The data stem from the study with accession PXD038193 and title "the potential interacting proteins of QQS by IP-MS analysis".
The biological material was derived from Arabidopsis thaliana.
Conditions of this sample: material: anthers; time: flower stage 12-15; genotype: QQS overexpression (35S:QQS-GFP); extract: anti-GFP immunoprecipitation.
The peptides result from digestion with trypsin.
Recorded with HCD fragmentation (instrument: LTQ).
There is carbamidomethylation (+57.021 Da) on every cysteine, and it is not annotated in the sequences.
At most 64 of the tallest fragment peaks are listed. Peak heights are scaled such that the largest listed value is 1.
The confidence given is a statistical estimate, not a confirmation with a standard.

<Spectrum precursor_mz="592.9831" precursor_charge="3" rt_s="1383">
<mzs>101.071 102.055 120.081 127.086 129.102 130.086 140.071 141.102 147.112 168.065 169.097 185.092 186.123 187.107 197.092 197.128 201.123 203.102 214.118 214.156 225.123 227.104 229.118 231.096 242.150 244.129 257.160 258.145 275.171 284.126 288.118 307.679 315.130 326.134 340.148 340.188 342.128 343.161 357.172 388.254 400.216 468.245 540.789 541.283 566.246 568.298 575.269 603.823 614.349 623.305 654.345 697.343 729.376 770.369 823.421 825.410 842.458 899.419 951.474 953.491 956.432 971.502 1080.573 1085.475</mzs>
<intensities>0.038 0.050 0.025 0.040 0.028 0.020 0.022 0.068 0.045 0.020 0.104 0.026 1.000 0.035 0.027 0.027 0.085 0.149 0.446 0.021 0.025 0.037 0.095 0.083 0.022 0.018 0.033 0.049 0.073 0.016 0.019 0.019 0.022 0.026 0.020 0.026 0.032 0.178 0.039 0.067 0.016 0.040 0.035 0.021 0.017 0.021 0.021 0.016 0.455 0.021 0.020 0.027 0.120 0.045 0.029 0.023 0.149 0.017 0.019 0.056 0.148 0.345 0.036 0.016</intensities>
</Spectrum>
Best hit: VEQITAALQTGTSSDKK
Confidence: 90%
Chemical formula: C74H129N21O29
Monoisotopic mass: 1775.9265 Da
Precursor error: +0.5 ppm
Explained intensity: 11%
Bond coverage: 8 of 16
Observed mass: 1775.927 Da
Annotated peaks: 101.07: immonium Q; 102.06: immonium E; 129.10: y1-H2O+; 130.09: y1-NH3+; 147.11: y1+; 187.11: y3-NH3++; 201.12: a2+; 229.12: b2+; 340.15: b3-NH3+; 357.17: b3+; 568.30: y11++; 603.82: y12++; 654.35: y13++; 823.42: y8+; 951.47: y9+
Another precursor seems to contribute: TEGEFFEAEK, charge 2, m/z 593.77; its peaks: 231.10: b2+; 288.12: b3+; 623.31: y5+; 770.37: y6+; 899.42: y7+; 956.43: y8+; 1085.48: y9+